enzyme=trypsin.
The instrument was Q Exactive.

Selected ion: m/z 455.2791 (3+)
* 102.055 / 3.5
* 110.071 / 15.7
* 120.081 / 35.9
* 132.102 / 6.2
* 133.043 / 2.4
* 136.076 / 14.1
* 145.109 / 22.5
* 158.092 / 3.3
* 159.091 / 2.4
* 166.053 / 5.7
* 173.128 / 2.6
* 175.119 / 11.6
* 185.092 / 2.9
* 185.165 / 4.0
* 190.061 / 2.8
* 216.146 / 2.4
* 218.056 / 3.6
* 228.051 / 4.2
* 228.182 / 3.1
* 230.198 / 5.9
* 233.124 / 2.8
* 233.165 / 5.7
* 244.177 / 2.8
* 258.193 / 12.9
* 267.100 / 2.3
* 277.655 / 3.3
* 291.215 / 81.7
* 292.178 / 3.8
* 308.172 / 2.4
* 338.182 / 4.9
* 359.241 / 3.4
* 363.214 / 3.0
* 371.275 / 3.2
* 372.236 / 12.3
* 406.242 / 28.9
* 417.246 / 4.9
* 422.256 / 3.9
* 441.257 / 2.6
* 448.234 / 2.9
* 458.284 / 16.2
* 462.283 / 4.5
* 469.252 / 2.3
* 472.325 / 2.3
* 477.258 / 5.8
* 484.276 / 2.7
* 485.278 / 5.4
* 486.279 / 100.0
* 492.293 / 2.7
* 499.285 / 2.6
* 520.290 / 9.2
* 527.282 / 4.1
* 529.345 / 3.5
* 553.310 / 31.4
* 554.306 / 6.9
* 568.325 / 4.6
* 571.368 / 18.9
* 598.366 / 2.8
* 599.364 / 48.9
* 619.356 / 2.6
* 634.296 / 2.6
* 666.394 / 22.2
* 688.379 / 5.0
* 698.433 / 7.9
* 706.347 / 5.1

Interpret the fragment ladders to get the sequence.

Precursor at m/z 455.2791 and 3+, hence neutral mass 1362.815 Da.

y ladder (C-terminus first), start = water + proton (19.018):
y1 291.215: +272.197 = K(+144.10)
y2 406.242: +115.027 = D
y3 553.310: +147.068 = F
y4 666.394: +113.084 = L/I
How far from the last y ion to MH+? 697.43 = a gap (residues unknown)

Start at 1.007 (a proton) and follow the b series from the N-terminus:
b1 258.193: +257.186 = L/I with the terminal +144.10
b2 372.236: +114.043 = N
b3 486.279: +114.043 = N
b4 599.364: +113.085 = L/I
b5 698.433: +99.069 = V

The spectrum is assigned to [iTRAQ4plex]-LNNLVLFDK[iTRAQ4plex], calculated mass 1362.811 Da. The masses do not tell L from I, so that choice is not read from the ladders.

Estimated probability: 0.99
Fragment matches: y1 (291.22); y2 (406.24); y3 (553.31); y4 (666.39); b1 (258.19); b2 (372.24); b3 (486.28); b4 (599.36); b5 (698.43); b3-NH3 (469.25); a1 (230.20); a3 (458.28); a4 (571.37); F immonium (120.08); cleaved tag (145.11)